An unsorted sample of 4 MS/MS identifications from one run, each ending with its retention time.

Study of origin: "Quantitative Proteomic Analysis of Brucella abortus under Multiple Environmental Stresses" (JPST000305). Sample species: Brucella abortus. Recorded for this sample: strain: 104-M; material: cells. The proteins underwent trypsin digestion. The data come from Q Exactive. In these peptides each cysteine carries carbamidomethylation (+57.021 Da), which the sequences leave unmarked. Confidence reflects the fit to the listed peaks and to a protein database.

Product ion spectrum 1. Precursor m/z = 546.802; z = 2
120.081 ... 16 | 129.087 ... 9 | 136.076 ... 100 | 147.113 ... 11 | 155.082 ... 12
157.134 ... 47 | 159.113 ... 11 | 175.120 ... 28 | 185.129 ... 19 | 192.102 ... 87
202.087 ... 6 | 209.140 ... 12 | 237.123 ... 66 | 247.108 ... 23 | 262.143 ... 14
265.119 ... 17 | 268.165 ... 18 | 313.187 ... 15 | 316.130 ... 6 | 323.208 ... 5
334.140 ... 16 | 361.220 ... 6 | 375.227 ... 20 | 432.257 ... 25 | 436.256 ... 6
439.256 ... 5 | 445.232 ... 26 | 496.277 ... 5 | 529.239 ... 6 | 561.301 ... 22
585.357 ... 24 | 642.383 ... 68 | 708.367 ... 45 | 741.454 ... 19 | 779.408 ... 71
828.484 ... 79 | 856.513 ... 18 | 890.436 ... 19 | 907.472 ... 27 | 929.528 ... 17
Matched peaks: 147.113 y1 +K, 262.143 y2 +D, 375.227 y3 +L, 585.357 y5 +PL, 642.383 y6 +G, 741.454 y7 +V, 828.484 y8 +S, 929.528 y9 +T, 265.119 b2 +YT, 313.187 y6-NH3 2+, 247.108 b2-H2O, 334.140 b3-H2O, 237.123 a2, 155.082 GP internal, 268.165 GPL internal, 439.256 PLLD internal, 136.076 Y immonium
Possible sequences: {"YTSVGPLLDK": "99%"}
Eluted at 42.6 min

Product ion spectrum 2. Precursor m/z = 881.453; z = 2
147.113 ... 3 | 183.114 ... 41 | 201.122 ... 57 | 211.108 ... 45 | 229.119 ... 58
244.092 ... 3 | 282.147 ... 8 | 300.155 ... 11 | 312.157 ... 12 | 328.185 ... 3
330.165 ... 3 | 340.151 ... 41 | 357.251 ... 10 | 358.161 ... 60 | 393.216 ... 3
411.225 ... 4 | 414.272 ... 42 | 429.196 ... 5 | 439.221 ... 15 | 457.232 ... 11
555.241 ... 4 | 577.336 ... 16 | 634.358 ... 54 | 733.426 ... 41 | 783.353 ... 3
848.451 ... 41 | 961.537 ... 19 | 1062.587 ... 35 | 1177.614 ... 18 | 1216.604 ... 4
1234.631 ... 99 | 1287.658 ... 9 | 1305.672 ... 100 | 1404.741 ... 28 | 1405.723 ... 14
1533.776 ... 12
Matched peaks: 147.113 y1 +K, 357.251 y3 +PI, 414.272 y4 +G, 577.336 y5 +Y, 634.358 y6 +G, 733.426 y7 +V, 848.451 y8 +D, 961.537 y9 +I, 1062.587 y10 +T, 1177.614 y11 +D, 1234.631 y12 +G, 1305.672 y13 +A, 1404.741 y14 +V, 1533.776 y15 +E, 229.119 b2 +EV, 358.161 b3 +E, 457.232 b4 +V, 1287.658 y13-H2O, 211.108 b2-H2O, 340.151 b3-H2O, 439.221 b4-H2O, 783.353 b8-H2O, 201.122 a2, 330.165 a3, 244.092 AGD internal, 282.147 EVA-H2O internal, 300.155 EVA internal, 328.185 VEV internal
Possible sequences: {"EVEVAGDTIDVGYGPIK": "99%"}
Eluted at 56.0 min

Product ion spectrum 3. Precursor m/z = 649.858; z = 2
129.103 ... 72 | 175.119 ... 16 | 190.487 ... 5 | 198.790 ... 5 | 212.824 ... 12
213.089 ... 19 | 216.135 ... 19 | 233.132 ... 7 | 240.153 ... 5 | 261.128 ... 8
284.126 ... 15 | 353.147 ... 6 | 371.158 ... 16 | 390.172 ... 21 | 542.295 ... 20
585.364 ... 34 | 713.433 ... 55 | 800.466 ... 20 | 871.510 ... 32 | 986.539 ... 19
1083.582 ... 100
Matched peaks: 175.119 y1 +R, 713.433 y7, 800.466 y8 +S, 871.510 y9 +A, 986.539 y10 +D, 1083.582 y11 +P, 542.295 y11 2+, 216.135 b2 +SK, 213.089 PD internal, 284.126 PDA internal, 371.158 PDAS internal
Possible sequences: {"SKPDASPAIGTVR": "99%"}
Eluted at 22.2 min

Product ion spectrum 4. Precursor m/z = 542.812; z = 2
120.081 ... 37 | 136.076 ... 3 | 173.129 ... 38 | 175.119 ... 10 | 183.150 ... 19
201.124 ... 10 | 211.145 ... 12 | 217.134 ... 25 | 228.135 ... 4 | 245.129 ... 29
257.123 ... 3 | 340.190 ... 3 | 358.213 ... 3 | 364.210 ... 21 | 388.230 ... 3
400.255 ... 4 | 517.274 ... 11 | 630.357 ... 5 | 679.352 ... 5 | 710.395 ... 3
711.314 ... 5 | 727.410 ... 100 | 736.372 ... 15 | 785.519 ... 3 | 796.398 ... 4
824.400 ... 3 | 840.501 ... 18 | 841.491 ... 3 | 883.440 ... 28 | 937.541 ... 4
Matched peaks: 175.119 y1 +R, 388.230 y3 +VN, 517.274 y4 +E, 630.357 y5 +I, 727.410 y6 +P, 364.210 y6 2+, 840.501 y7 +L, 937.541 y8 +P, 245.129 b2 +FP, 358.213 b3 +L, 217.134 a2, 183.150 PL-CO internal, 211.145 PL internal, 120.081 F immonium
Possible sequences: {"FPLPIEVNR": "99%"}
Eluted at 58.1 min